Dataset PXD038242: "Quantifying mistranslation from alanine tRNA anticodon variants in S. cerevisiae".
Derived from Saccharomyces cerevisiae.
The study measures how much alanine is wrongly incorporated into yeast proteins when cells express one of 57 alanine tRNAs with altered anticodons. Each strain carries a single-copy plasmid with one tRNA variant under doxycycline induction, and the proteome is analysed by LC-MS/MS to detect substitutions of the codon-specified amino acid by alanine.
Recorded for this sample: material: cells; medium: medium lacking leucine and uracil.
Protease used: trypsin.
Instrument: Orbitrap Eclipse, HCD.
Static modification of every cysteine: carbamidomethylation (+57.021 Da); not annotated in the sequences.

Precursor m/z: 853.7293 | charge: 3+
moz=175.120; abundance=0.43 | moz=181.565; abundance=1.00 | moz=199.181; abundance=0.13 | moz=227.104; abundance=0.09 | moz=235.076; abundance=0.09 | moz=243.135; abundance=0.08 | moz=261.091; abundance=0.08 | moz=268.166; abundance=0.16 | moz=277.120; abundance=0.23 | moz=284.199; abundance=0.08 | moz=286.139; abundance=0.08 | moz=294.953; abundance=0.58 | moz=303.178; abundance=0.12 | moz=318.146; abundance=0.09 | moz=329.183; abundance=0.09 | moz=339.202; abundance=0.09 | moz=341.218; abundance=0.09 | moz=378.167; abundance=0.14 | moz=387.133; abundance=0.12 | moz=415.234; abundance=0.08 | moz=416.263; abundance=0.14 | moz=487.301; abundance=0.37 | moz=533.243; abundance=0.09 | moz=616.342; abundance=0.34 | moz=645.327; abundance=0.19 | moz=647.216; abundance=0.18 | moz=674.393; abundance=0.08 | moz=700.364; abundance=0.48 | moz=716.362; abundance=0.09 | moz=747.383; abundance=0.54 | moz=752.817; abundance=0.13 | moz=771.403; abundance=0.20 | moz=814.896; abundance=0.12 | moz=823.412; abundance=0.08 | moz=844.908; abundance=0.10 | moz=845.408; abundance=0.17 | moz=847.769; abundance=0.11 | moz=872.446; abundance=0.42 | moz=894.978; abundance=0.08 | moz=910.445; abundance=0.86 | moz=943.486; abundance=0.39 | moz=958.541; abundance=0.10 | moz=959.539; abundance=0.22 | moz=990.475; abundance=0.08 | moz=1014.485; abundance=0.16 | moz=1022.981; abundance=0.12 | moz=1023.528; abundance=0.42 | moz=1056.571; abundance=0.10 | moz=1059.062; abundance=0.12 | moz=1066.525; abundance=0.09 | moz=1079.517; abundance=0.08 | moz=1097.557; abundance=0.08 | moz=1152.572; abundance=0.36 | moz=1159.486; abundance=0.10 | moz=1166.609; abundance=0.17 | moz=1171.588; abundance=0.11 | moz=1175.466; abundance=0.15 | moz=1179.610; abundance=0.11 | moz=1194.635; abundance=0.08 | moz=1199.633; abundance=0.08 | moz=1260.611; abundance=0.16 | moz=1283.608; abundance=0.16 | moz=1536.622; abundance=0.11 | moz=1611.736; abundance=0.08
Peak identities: y1 at 175.12, internal PGI at 268.17, b2 at 277.12, y2 at 303.18, internal GIAS at 329.18, internal PGIA at 339.20, b3 at 378.17, internal PEC at 387.13, y3 at 416.26, y4 at 487.30, y5 at 616.34, b6 at 645.33, internal PECME at 647.22, b7 at 716.36, y6 at 747.38, y7 at 910.45, y8 at 1023.53, y9 at 1152.57, y10 at 1283.61, b14 at 1536.62
Candidates:
1) FETPGIASSPECMELYMEALQR 99%
PTMs: only the fixed ones | Calculated mass: 2558.1491 Da | Precursor mass error: +6.6 ppm | Explained intensity: 42% | Bonds covered: 14 of 21 | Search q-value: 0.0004 | Species: Saccharomyces cerevisiae | Order taken from the database: F1-E2, P4-I6, S8-C12